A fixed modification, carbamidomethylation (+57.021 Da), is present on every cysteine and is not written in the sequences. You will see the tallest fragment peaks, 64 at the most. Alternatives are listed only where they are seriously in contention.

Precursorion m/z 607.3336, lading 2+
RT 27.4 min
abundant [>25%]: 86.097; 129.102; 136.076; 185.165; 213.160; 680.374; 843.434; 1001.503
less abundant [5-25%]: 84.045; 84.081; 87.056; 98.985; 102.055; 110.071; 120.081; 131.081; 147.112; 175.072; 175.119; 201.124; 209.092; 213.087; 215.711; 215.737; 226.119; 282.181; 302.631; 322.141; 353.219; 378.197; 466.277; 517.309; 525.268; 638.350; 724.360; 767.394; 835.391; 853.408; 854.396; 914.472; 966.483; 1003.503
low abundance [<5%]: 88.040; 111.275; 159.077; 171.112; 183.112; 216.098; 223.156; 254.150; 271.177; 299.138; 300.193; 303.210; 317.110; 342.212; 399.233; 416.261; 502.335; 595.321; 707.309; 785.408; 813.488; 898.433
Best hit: VISAYYTQIR
Match probability: 0.99
Runners-up: none
PTMs: none
Calculated mass: 1212.6503 Da
Backbone bonds with an ion: 7 of 9
Protein match: 26S proteasome non ATPase regulatory subunit 12 (EmuJ_000421800, A0A068Y1P4)
Residues: 352-361
Observed mass: 1212.653 Da
Annotation: {"86.097": "L/I immonium", "185.165": "a2", "1001.503": "y8", "136.076": "Y immonium", "680.374": "y5", "213.160": "b2", "843.434": "y6", "175.119": "y1", "517.309": "y4", "914.472": "y7", "282.181": "b3-H2O", "201.124": "internal IS", "322.141": "internal SAY", "84.045": "Q-NH3 immonium", "131.081": "internal SA-CO", "353.219": "b4-H2O", "159.077": "internal SA", "416.261": "y3", "399.233": "y3-NH3", "183.112": "internal IS-H2O", "300.193": "b3", "271.177": "y2-NH3"}
Probably co-isolated: DSNMELFGSSK (2+), giving y1 147.112, b3 317.110, y4 378.197, y5 525.268, y6 638.350, y7 767.394, y8 898.433

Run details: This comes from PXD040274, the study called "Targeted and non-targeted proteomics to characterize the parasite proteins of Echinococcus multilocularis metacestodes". Taxon: Echinococcus multilocularis. Vesicle tissue lysed in 8 M urea, reduced, alkylated, short SDS-PAGE, lane cut into five slices, in-gel trypsin digestion; nanoLC C18 40-min gradient on Q Exactive, data-dependent top-10 label-free acquisition. Protein digestion was performed with trypsin. Fragmentation mode: HCD.